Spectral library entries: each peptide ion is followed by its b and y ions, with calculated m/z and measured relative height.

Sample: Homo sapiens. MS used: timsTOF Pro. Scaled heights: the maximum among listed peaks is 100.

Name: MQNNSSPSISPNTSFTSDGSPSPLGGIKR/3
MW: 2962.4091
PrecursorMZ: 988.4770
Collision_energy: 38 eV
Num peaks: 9
488.19 8 b4+
534.81 100 y11++
575.22 59 b5+
662.26 85 b6+
1003.00 38 y20++
1046.46 27 b10+
1103.06 44 y22++
1151.59 98 y23++
1238.62 40 y25++

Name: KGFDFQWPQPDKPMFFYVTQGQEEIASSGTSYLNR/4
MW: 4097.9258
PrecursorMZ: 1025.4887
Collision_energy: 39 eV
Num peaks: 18
289.16 100 y2+
402.25 76 y3+
565.31 90 y4+
652.34 72 y5+
753.39 46 y6+
810.41 70 y7+
897.44 39 y8+
909.43 52 b7+
984.47 27 y9+
998.97 48 b16++
1006.48 50 b8+
1055.51 49 y10+
1130.04 65 b18++
1134.54 11 b9+
1168.60 59 y11+
1297.64 50 y12+
1426.68 8 y13+
1466.18 53 b24++

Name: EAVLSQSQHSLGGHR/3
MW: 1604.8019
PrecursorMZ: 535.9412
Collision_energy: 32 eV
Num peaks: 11
426.22 98 y4+
489.75 100 y9++
539.30 56 y5+
553.78 77 y10++
597.29 74 y11++
626.34 59 y6+
703.37 95 y13++
763.40 32 y7+
891.45 9 y8+
978.49 48 y9+
980.48 35 b9+

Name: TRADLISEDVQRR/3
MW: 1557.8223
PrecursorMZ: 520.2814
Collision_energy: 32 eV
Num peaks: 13
279.68 100 y4++
444.22 29 b4+
445.23 90 y7++
459.28 99 y3+
557.30 100 b5+
558.31 64 y9++
651.34 73 y11++
670.39 32 b6+
673.37 75 y5+
692.86 84 b12++
757.42 39 b7+
1002.53 47 y8+
1100.56 66 b10+

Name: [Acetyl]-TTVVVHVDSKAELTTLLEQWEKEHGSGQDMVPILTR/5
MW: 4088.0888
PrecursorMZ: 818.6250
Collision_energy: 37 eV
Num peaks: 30
276.17 31 y2+
300.20 29 y5++
344.18 17 b3+
389.25 26 y3+
415.25 27 y7++
443.25 35 b4+
502.33 34 y4+
542.32 16 b5+
590.32 29 b11++
599.39 100 y5+
608.82 44 y11++
637.33 23 y12++
679.38 33 b6+
698.46 24 y6+
705.86 24 y13++
711.39 39 b13++
761.91 20 b14++
778.45 29 b7+
812.43 7 b15++
829.50 6 y7+
893.47 15 b8+
944.52 24 y8+
980.50 11 b9+
990.04 19 b18++
1056.02 32 y18++
1108.60 14 b10+
1120.54 22 y19++
1129.60 6 y10+
1233.63 17 y21++
1273.66 29 y12+

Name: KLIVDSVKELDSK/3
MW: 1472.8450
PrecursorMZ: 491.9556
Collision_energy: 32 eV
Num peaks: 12
349.17 100 y3+
355.27 50 b3+
454.34 40 b4+
462.26 9 y4+
591.30 46 y5+
656.40 93 b6+
719.39 61 y6+
755.47 58 b7+
818.46 52 y7+
905.49 77 y8+
1020.52 92 y9+
1119.59 61 y10+

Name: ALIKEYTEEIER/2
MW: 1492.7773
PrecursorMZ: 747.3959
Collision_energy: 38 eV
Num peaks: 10
417.25 62 y3+
546.29 35 y4+
555.35 53 b5+
675.33 21 y5+
718.41 43 b6+
776.38 78 y6+
939.44 100 y7+
1068.48 39 y8+
1196.58 78 y9+
1309.66 51 y10+